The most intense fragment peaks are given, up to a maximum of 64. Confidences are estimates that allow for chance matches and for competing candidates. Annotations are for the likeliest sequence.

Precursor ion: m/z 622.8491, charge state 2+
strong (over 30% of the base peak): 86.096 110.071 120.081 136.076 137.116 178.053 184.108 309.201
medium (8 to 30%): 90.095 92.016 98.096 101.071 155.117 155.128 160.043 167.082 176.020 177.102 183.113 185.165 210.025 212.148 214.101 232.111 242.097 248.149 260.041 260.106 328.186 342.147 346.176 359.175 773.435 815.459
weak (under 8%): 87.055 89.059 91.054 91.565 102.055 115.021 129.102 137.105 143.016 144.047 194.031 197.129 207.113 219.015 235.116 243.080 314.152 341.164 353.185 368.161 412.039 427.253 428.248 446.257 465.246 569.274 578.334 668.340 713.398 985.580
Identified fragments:
m/z 155.128: y1
m/z 212.148: y2
m/z 309.201: y3
m/z 446.257: y4
m/z 773.435: y7
m/z 985.580: y9
m/z 260.106: b2
m/z 359.175: b3
m/z 137.116: y1-H2O
m/z 428.248: y4-H2O
m/z 242.097: b2-H2O
m/z 243.080: b2-NH3
m/z 341.164: b3-H2O
m/z 342.147: b3-NH3
m/z 569.274: b5-H2O
m/z 668.340: b6-H2O
m/z 101.071: a1
m/z 232.111: a2
m/z 328.186: VID internal
m/z 427.253: VIDV internal
m/z 465.246: DVLH internal
m/z 86.096: L/I immonium
m/z 110.071: H immonium
Interpretation: QMVIDVLHPGK[+8.0142] 99%
Modified residues: a heavy SILAC label on K11
Molecular formula: C49[13C]6H93N13[15N]2O15S
Error: -0.1 ppm
Bonds covered: 7 of 10
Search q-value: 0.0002
Protein match: Small ribosomal subunit protein eS24 (RPS24, P62847)
Order not shown by the fragments: Q1-M2, D5-L7

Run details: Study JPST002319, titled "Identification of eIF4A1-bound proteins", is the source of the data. Sample origin: Homo sapiens. Conditions of this sample: strain: HEK293; material: cells; extract: streptavidin pulldown; silac mix: light naive cells vs heavy SBP-tagged eIF4A1-expressing cells. For digestion, trypsin was used. Which instrument? Q Exactive.